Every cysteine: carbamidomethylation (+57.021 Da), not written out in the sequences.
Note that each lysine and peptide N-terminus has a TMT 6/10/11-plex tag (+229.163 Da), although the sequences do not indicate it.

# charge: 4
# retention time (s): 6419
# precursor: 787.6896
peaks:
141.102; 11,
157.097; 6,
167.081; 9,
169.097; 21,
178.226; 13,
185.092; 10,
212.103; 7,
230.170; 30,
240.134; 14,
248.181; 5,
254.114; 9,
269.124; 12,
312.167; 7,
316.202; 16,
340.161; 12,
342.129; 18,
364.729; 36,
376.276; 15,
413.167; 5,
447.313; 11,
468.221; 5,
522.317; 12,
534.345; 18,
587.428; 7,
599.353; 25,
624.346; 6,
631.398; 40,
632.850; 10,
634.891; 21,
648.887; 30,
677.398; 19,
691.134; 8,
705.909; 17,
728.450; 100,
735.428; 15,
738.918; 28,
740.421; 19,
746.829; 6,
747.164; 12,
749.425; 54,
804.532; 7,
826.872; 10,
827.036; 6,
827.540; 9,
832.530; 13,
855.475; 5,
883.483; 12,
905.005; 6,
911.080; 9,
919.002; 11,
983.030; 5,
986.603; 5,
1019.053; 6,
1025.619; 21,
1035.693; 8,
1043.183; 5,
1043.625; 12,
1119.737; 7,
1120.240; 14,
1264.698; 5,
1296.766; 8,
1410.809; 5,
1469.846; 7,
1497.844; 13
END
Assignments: 376.28 is y1 +K; 447.31 is y2 +A; 534.35 is y3 +S; 631.40 is y4 +P; 316.20 is y4^2+; 728.45 is y5 +P; 364.73 is y5^2+; 1025.62 is y8 +PSL; 587.43 is b1 +K; 832.53 is b4 +TGS; 986.60 is b6 +PG; 1043.63 is b7 +G; 522.32 is b7^2+; 599.35 is b9^2+ +PG; 1296.77 is b10 +V; 648.89 is b10^2+; 677.40 is b11^2+ +G; 1410.81 is b12 +G; 705.91 is b12^2+; 1497.84 is b13 +S; 749.43 is b13^2+; 883.48 is b17^2+; 919.00 is b18^2+ +A; 983.03 is b20^2+ +AG; 740.42 is b13-H2O^2+; 804.53 is a4; 1469.85 is a13; 157.10 is int. GV; 167.08 is int. SP-H2O; 185.09 is int. SP; 212.10 is int. PGG; 269.12 is int. GGPG; 340.16 is int. PGGGA; 230.17 is tag ion
Sequences that fit:
  KTGSPGGPGVGGSPGGGAAGASPSLPPSAK: very high, 99%
Mass error: +0.0 ppm
Intensity explained: 67%
Bonds covered: 18 of 29
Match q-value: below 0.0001
Protein: Cytoplasmic dynein 1 light intermediate chain 1 (Dync1li1, Q8R1Q8)
Position in protein: 455-484
Organism: Mus musculus
Precursor neutral mass: 3146.729 Da
Order taken from the database: T2-S4, P5-G6, P8-G9, P14-G17, A19-G20, A21-S22, P23-L25

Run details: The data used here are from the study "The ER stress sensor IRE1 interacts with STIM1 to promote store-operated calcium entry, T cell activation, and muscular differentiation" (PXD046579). Material from Mus musculus was analysed. The sample: strain: mouse embryonic fibroblasts; material: cells; medium: 25 mM glucose medium; extract: Fe-NTA phosphopeptide enrichment; mixed genotypes: IRE1 knockout and IRE1 knockout with IRE1-HA re-expression. Digestion of the proteins employed trypsin. MS/MS on Orbitrap Fusion Lumos, fragmentation by HCD.